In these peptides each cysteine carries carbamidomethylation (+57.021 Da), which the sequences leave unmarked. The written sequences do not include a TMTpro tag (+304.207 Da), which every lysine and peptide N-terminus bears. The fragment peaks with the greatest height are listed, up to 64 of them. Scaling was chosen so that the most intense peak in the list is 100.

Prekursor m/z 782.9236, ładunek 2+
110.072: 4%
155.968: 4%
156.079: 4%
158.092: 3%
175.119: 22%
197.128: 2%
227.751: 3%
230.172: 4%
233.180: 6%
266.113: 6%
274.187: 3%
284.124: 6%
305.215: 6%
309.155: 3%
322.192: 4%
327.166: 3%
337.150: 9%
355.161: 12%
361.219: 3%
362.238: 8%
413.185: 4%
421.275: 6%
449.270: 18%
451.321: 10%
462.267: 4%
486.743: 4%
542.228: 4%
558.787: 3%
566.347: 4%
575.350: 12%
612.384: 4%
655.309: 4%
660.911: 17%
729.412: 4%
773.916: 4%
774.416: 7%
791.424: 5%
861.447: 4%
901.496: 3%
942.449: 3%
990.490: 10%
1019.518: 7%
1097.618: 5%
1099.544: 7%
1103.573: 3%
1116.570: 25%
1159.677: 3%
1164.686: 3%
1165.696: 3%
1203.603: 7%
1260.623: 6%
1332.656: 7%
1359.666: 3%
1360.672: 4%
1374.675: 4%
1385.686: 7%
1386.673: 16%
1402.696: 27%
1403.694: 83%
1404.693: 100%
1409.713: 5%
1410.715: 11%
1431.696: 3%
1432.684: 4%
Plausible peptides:
  GSPPMSEITSVR (high, 99%)
Error: +4.8 ppm; Matched intensity: 30%; Backbone bonds with an ion: 10 of 11; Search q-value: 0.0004; Source protein: Protocadherin Fat 1 (FAT1, Q14517); Location: 1643-1654; Neutral mass: 1563.833 Da
Marked peaks: 158.092 (y1-NH3), 175.119 (y1), 274.187 (y2), 305.215 (whole tag), 361.219 (y3), 362.238 (b1), 413.185 (internal-SPPM), 421.275 (a2), 449.270 (b2), 462.267 (y4), 542.228 (internal-PPMSE), 558.787 (y10 2+), 575.350 (y5), 655.309 (internal-PPMSEI), 773.916 (parent-H2O 2+), 774.416 (b5), 791.424 (y7), 861.447 (b6), 990.490 (b7), 1019.518 (y9), 1099.544 (y10-NH3), 1103.573 (b8), 1116.570 (y10), 1203.603 (y11)

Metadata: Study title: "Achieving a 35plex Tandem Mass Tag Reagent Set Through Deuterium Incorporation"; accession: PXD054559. The sample was sourced from Homo sapiens. Experimental condition: material: cells. Digestion enzyme: trypsin. Fragmentation | HCD.